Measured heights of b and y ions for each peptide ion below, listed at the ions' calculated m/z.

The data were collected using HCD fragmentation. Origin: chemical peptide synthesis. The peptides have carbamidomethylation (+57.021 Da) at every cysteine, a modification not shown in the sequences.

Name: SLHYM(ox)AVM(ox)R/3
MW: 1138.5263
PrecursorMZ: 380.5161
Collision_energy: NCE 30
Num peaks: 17
175.119 45 y1
201.123 24 b2
211.115 8 y3^2
246.634 3 y4^2
322.154 100 y2
324.644 11 b5^2
338.182 65 b3
360.163 4 b6^2
421.223 51 y3
470.212 35 y7^2
492.260 51 y4
501.246 32 b4
526.754 9 y8^2
639.295 9 y5
648.281 41 b5
719.318 28 b6
802.359 16 y6

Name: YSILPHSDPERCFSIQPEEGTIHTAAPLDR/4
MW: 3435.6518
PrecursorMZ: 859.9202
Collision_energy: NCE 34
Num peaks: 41
175.119 62 y1
251.103 63 b2
290.146 3 y2
364.187 41 b3
440.735 46 y8^2
477.271 9 b4
497.277 5 y9^2
500.283 49 y4
502.923 2 y14^3
571.320 31 y5
576.312 15 y11^2
640.833 8 y12^2
642.357 62 y6
705.355 4 y13^2
711.382 4 b6
728.338 34 b12^2
743.405 100 y7
753.881 43 y14^2
798.414 4 b7
842.080 20 y22^3
845.388 6 b14^2
880.464 75 y8
901.930 3 b15^2
909.433 7 y24^3
913.441 14 b8
955.119 10 y25^3
956.120 5 b25^3
965.959 11 b16^2
987.470 20 y26^3
991.503 4 y18^2
993.548 12 y9
1094.595 5 y10
1151.617 15 y11
1222.563 5 b21^2
1262.616 12 y22^2
1280.659 9 y12
1363.646 5 y24^2
1409.702 3 y13
1455.669 15 b12
1506.755 23 y14
1930.912 3 b16

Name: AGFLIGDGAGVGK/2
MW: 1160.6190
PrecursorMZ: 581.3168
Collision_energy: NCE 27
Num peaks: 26
129.066 1 b2
147.113 1 y1
204.134 9 y2
276.134 46 b3
303.203 2 y3
360.224 5 y4
387.211 1 y9^2
389.218 38 b4
431.261 4 y5
443.753 3 y10^2
488.283 10 y6
502.302 9 b5
517.287 3 y11^2
545.798 1 y12^2
559.324 1 b6
603.310 8 y7
660.331 100 y8
674.351 1 b7
731.372 1 b8
773.415 66 y9
802.409 1 b9
859.431 1 b10
886.499 19 y10
958.499 1 b11
1033.568 1 y11
1090.589 1 y12

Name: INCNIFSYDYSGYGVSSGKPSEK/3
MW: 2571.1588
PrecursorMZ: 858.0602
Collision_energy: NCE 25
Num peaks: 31
147.113 3 y1
228.134 25 b2
276.155 1 y2
388.165 22 b3
410.214 3 y8^2
459.748 1 y9^2
460.240 19 y4
488.259 4 y10^2
502.208 20 b4
569.791 2 y11^2
615.292 20 b5
641.817 5 y13^2
645.357 4 y6
723.349 9 y14^2
732.389 6 y7
762.360 4 b6
780.862 10 y15^2
819.421 16 y8
862.394 18 y16^2
905.910 43 y17^2
918.489 4 y9
975.511 11 y10
979.444 100 y18^2
1035.986 16 y19^2
1093.008 21 y20^2
1138.574 3 y11
1173.023 34 y21^2
1195.595 5 y12
1230.045 10 y22^2
1282.627 5 y13
1560.718 2 y15

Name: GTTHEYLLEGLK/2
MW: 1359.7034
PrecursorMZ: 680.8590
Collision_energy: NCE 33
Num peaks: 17
147.113 78 y1
159.076 25 b2
260.197 24 y2
317.218 53 y3
397.183 24 b4
446.261 26 y4
526.226 42 b5
551.301 100 y9^2
559.345 17 y5
601.824 25 y10^2
652.348 11 y11^2
689.289 25 b6
802.373 37 b7
835.492 42 y7
915.457 36 b8
964.535 58 y8
1044.500 30 b9

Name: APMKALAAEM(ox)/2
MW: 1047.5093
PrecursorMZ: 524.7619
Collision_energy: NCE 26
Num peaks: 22
166.053 100 y1
169.097 11 b2
295.096 27 y2
300.138 3 b3
342.199 1 b7^2
366.133 23 y3
377.718 1 b8^2
428.233 9 b4
437.170 24 y4
440.717 2 y8^2
442.239 8 b9^2
489.243 67 y9^2
499.270 9 b5
550.254 4 y5
612.354 35 b6
621.291 4 y6
683.391 36 b7
749.386 9 y7
754.428 44 b8
880.427 20 y8
883.471 67 b9
977.479 3 y9